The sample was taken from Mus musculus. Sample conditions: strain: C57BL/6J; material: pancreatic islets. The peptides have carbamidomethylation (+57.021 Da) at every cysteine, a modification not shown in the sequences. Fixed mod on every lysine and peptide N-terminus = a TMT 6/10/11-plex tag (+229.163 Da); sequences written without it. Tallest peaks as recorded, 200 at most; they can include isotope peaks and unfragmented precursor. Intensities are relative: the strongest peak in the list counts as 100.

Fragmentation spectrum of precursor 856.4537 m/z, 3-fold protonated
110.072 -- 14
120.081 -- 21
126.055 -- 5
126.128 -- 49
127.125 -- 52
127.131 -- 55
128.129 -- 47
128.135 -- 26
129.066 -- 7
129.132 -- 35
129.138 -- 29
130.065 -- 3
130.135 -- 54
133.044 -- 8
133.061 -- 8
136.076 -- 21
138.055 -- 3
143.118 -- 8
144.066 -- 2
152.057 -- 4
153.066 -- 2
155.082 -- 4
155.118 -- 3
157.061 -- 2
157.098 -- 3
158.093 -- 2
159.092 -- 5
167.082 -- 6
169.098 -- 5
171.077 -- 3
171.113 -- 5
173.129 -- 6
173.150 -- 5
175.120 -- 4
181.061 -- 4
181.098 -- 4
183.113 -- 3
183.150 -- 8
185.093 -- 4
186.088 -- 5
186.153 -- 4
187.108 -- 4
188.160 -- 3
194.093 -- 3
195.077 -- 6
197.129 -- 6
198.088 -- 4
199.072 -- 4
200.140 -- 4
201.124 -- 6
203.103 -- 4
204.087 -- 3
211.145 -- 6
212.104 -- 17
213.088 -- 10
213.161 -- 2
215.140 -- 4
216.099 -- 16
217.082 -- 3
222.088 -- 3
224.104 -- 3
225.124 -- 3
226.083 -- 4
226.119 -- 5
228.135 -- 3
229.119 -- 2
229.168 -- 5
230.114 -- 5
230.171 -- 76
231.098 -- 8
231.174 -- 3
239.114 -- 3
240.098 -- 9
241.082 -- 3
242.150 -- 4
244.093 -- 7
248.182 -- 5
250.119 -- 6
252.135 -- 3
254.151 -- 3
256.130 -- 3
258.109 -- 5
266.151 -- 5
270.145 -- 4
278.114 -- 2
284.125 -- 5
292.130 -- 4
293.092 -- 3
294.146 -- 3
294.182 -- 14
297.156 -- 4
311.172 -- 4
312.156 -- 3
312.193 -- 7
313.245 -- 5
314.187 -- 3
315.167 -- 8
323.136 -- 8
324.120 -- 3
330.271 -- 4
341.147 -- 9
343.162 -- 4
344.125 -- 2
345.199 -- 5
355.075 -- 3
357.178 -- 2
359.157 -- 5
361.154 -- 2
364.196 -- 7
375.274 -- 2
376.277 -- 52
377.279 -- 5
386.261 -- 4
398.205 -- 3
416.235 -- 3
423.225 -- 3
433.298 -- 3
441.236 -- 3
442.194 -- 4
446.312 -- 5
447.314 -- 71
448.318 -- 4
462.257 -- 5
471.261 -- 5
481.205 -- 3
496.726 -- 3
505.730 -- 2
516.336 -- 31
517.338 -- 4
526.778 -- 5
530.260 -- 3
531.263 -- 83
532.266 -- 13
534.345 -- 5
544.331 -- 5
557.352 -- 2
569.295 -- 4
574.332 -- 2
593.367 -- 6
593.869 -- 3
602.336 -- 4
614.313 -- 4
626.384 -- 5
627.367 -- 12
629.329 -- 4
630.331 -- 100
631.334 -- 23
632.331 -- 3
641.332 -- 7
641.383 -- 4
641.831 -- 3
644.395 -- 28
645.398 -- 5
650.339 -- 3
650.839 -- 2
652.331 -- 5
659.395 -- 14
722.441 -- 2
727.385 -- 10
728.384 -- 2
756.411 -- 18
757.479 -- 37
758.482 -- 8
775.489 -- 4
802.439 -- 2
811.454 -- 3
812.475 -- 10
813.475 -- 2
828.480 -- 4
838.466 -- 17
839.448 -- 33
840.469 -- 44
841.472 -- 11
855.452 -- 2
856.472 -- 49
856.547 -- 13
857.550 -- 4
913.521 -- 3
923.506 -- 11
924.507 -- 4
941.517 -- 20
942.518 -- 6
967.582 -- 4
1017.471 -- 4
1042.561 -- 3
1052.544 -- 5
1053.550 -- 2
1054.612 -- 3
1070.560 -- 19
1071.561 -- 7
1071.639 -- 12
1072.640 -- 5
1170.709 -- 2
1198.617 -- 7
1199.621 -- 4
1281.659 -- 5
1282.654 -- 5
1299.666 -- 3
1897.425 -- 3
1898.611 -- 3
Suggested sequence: GEDVPLTEQTVSQVLQS[+79.9663]AK
How sure: 95%
Could also be: nothing close
Modified residues: phosphorylation on S17; Formula: C102[13C]8H186N25[15N]2O40P; Mass error: +3.7 ppm; Intensity explained: 67%; Protein match: Coatomer subunit zeta-1 (Copz1, P61924); Residues: 150-168; Observed mass: 2566.339 Da; Residues whose order the peaks leave open: G1-E2, V11-Q16
Peak identities: 630.331 is b4 | 531.263 is b3 | 230.171 is whole tag | 447.314 is y2 | 127.131 is tag reporter | 130.135 is tag reporter | 127.125 is tag reporter | 376.277 is y1 | 126.128 is tag reporter | 128.129 is tag reporter | 840.469 is b6 | 757.479 is y5-H3PO4 | 129.132 is tag reporter | 516.336 is y3-H3PO4 | 129.138 is tag reporter | 644.395 is y4-H3PO4 | 128.135 is tag reporter | 631.334 is b4 M+1 | 941.517 is b7 | 1070.560 is b8 | 212.104 is internal QT-H2O | 216.099 is internal SQ | 294.182 is internal PLT-H2O | 532.266 is b3 M+1 | 1071.639 is y8-H3PO4 | 923.506 is b7-H2O | 841.472 is b6 M+1 | 812.475 is a6 | 727.385 is b5 | 213.088 is internal TE-H2O | 240.098 is internal EQ-H2O | 341.147 is internal TEQ-H2O | 231.098 is internal TE | 758.482 is y5-H3PO4 M+1 | 315.167 is internal VSQ | 183.150 is internal PL-CO | 1198.617 is b9 | 1071.561 is b8 M+1 | 312.193 is internal PLT | 211.145 is internal PL | 201.124 is internal TV | 197.129 is internal VP | 173.129 is internal TV-CO | 942.518 is b7 M+1 | 1052.544 is b8-H2O | 377.279 is y1 M+1 | 1281.659 is b10-H2O | 230.114 is internal QT | 1072.640 is y8-H3PO4 M+1 | 645.398 is y4-H3PO4 M+1 | 1282.654 is b10-H2O M+1 | 359.157 is internal TEQ | 169.098 is internal VS-H2O | 258.109 is internal EQ | 198.088 is internal SQ-H2O | 602.336 is a4 | 569.295 is internal PLTEQ | 517.338 is y3-H3PO4 M+1 | 924.507 is b7-H2O M+1 | 448.318 is y2 M+1 | 203.103 is internal TE-CO | 297.156 is internal VSQ-H2O | 242.150 is internal LQ | 187.108 is internal VS | 1199.621 is b9 M+1 | 614.313 is y3 | 215.140 is internal LT | 200.140 is internal QV-CO | 1042.561 is a8 | 416.235 is b2 | 231.174 is whole tag M+1 | 183.113 is internal TV-H2O | 913.521 is a7 | 632.331 is b4 M+2 | 441.236 is internal PLTE | 1299.666 is b10 | 312.156 is internal DVP | 228.135 is internal QV | 728.384 is b5 M+1 | 1170.709 is y9-H3PO4 | 1053.550 is b8-H2O M+1 | 813.475 is a6 M+1 | 213.161 is internal VL